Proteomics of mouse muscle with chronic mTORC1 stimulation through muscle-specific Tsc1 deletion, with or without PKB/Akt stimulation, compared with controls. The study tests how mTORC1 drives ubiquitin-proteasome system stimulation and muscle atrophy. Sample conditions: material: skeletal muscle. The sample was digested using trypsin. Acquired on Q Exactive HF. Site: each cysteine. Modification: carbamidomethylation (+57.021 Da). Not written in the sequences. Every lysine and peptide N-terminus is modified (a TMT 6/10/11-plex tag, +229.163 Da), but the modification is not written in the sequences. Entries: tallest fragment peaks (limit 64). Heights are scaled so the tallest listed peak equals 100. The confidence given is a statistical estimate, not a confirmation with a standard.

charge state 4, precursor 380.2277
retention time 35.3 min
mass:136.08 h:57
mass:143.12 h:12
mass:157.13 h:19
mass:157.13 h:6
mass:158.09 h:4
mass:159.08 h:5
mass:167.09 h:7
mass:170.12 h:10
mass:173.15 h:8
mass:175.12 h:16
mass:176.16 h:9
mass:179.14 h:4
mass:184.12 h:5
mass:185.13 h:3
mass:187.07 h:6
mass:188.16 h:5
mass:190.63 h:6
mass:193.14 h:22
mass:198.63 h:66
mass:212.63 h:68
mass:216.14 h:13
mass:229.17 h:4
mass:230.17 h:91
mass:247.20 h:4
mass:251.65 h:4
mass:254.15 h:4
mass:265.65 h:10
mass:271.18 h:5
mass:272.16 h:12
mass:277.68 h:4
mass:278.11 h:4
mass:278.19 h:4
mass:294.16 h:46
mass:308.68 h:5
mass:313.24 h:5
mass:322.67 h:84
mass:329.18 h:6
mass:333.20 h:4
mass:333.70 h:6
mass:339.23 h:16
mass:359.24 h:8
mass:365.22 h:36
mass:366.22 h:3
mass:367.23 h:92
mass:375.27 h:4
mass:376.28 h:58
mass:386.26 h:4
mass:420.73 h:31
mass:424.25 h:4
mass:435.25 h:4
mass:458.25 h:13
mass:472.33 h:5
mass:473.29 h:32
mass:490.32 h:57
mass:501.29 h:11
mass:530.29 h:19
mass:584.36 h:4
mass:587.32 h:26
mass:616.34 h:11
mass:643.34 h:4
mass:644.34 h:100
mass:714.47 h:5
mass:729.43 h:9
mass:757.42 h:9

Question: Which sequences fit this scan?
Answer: HYGGLTGLNK
Certainty: 0.99

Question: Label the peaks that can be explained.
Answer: 136.08 (imm Y) | 159.08 (int(TG)) | 184.12 (b1 2+) | 230.17 (cleaved tag) | 254.15 (int(GLT-H2O)) | 265.65 (b2 2+) | 272.16 (int(GLT)) | 278.11 (int(YGG)) | 294.16 (b3 2+) | 322.67 (b4 2+) | 329.18 (int(GGLT)) | 339.23 (a1) | 367.23 (b1) | 376.28 (y1) | 420.73 (b6-H2O 2+) | 458.25 (b7 2+) | 473.29 (y2-NH3) | 490.32 (y2) | 530.29 (b2) | 587.32 (b3) | 616.34 (a4) | 644.34 (b4) | 729.43 (a5) | 757.42 (b5)

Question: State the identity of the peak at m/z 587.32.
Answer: m/z 587.32 is due to b3, that is, the first 3 residues (HYG), charge 1+.